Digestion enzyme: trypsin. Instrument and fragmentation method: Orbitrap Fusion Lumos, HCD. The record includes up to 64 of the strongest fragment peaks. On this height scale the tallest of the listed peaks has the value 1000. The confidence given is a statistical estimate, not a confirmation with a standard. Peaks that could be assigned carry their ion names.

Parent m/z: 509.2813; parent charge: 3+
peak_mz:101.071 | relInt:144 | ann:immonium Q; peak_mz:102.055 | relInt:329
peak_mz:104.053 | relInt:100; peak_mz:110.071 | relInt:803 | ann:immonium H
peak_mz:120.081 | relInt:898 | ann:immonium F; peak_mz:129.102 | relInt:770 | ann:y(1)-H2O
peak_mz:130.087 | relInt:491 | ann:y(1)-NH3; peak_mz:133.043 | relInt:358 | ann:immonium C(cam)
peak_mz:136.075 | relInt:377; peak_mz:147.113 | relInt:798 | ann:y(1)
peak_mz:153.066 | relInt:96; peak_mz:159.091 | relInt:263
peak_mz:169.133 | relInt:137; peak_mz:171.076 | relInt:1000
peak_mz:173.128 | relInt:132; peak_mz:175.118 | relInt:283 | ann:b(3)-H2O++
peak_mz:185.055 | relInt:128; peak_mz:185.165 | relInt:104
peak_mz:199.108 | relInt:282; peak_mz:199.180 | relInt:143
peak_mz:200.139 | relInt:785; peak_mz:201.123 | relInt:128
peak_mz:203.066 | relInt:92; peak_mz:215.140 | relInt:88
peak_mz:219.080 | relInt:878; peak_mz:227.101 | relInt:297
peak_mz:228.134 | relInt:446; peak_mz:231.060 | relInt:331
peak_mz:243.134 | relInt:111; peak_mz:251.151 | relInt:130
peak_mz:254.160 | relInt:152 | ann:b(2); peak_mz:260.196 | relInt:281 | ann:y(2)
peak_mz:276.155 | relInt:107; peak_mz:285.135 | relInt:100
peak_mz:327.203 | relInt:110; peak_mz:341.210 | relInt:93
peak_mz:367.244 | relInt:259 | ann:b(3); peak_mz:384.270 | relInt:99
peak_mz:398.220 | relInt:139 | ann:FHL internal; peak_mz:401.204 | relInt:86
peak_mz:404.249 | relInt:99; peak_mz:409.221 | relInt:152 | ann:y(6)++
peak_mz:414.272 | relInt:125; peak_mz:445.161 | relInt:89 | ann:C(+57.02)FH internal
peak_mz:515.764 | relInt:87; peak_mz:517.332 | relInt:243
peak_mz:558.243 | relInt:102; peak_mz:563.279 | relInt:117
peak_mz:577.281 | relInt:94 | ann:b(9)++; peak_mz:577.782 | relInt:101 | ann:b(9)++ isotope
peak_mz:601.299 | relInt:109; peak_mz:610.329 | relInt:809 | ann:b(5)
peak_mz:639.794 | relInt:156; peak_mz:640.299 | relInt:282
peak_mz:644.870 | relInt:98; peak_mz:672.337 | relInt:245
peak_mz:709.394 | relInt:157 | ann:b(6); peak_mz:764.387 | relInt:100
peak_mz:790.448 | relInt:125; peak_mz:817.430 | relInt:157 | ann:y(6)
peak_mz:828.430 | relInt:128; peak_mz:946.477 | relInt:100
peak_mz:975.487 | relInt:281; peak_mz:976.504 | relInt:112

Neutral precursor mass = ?
Neutral mass: 1524.822 Da; formula: (m/z − 1.00728) × 3.

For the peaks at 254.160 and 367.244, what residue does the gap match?
Measured gap 113.084 versus residue mass 113.084: a match to leucine or isoleucine (L/I).

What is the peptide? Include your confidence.
1) RPLQDVC(+57.02)FHLLK: 0.99

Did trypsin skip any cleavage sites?
No.

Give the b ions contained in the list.
b2, b3, b5, b6 and b9.

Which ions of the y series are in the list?
y1, y2 and y6.

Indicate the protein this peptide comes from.
Nuclear pore complex protein Nup98-Nup96 (Nup98, Q6PFD9), residues 1485 to 1496.